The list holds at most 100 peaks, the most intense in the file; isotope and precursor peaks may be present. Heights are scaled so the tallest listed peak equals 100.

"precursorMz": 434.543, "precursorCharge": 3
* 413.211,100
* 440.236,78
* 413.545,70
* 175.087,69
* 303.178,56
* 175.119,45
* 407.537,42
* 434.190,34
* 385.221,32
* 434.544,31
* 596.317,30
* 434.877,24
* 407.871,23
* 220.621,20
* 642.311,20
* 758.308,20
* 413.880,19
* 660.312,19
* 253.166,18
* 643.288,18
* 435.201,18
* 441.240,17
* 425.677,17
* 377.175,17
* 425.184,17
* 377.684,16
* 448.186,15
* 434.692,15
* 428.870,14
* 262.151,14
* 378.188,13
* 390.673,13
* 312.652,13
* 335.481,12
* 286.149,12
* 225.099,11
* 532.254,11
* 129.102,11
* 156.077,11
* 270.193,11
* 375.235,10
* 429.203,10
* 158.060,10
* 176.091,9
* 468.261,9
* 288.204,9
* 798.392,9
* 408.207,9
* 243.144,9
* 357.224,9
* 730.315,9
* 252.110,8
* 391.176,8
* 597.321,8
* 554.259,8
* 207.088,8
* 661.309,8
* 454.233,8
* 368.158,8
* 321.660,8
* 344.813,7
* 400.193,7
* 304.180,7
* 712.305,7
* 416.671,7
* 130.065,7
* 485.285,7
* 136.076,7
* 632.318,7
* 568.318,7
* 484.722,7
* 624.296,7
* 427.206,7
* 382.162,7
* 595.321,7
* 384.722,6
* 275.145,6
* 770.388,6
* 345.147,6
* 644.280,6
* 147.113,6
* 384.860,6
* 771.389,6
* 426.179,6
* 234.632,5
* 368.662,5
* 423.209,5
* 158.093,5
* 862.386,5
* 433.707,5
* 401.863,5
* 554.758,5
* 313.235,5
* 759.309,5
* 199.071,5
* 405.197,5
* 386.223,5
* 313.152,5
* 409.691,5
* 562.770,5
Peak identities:
y1-NH3 158.09
y1 175.12
y3^2+ 220.62
b2-NH3 253.17
b2 270.19
y2-NH3 286.15
y2 303.18
y2 isotope 304.18
y4^2+ 321.66
y7^3+ 344.81
y7^3+ isotope 345.15
a3 357.22
y5-NH3^2+ 377.18
b3 385.22
b3 isotope 386.22
precursor-CH4SO^3+ 413.21
precursor-CH4SO^3+ isotope 413.55
precursor-CH4SO^3+ 2nd isotope 413.88
y3-NH3 423.21
precursor-NH3^3+ 428.87
precursor-NH3^3+ isotope 429.20
precursor^3+ 434.54
precursor^3+ isotope 434.88
y3 440.24
y3 isotope 441.24
b4 532.25
b5-CH4SO 596.32
b5-CH4SO isotope 597.32
y4-H2O 624.30
a5 632.32
y4 642.31
b5-NH3 643.29
b5 660.31
b5 isotope 661.31
b6-CH4SO 798.39
b6 862.39
Interpretation: IRDM(+15.99)QW(+15.99)HQR
Estimated probability: 0.90
Alternative assignments: nothing close
Calculated monoisotopic mass: 1300.6095 Da
Intensity explained: 53%
Backbone bonds with an ion: 7 of 8
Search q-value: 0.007
From protein: Beta-crystallin B2 (CRYBB2, P02522)
Position in protein: 190-198
Taxon: Bos taurus
Order not fixed by the main ion series: I1-R2

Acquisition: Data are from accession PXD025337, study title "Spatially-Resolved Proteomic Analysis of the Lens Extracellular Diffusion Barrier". Taxon: Bos taurus. The digesting enzyme was trypsin. Instrument: Q Exactive Plus, HCD.